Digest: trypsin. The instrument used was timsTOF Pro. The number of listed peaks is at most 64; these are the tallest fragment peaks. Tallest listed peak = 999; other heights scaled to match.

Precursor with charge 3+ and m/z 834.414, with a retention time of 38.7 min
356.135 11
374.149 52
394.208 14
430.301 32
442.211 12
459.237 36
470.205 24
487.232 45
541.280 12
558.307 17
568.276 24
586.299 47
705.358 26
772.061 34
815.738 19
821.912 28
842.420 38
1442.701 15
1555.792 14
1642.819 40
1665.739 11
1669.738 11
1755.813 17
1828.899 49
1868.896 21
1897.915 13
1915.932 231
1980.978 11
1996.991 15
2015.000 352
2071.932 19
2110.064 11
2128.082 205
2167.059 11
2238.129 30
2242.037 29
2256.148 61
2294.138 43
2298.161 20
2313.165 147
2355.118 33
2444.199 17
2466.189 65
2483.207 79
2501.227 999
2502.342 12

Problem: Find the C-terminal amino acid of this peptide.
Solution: Lysine (K).

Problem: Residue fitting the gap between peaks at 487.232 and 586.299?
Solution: Spacing 99.067 -> valine (V), residue mass 99.068.

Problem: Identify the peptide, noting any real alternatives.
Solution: GMGQIVSWSIRDESLHC(cam)DGIIK
Confidence: confident

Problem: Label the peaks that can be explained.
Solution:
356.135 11 b4-H2O
374.149 52 b4
394.208 14 ?
430.301 32 y4
442.211 12 ?
459.237 36 a5
470.205 24 b5-NH3
487.232 45 b5
541.280 12 ?
558.307 17 a6
568.276 24 ?
586.299 47 b6
705.358 26 y6
772.061 34 ?
815.738 19 ?
821.912 28 y14²⁺
842.420 38 y7
1442.701 15 y12
1555.792 14 y13
1642.819 40 y14
1665.739 11 ?
1669.738 11 ?
1755.813 17 ?
1828.899 49 y15
1868.896 21 ?
1897.915 13 y16-H2O
1915.932 231 y16
1980.978 11 ?
1996.991 15 y17-H2O
2015.000 352 y17
2071.932 19 b18
2110.064 11 y18-H2O
2128.082 205 y18
2167.059 11 ?
2238.129 30 y19-H2O
2242.037 29 b20
2256.148 61 y19
2294.138 43 ?
2298.161 20 ?
2313.165 147 y20
2355.118 33 b21
2444.199 17 y21
2466.189 65 ?
2483.207 79 ?
2501.227 999 precursor
2502.342 12 ?

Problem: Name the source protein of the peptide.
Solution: Ribonucleoside-diphosphate reductase subunit beta (CCNA_00261, A0A0H3C4U9), residues 189 to 210.

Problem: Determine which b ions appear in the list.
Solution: b4, b5, b6, b18, b20 and b21.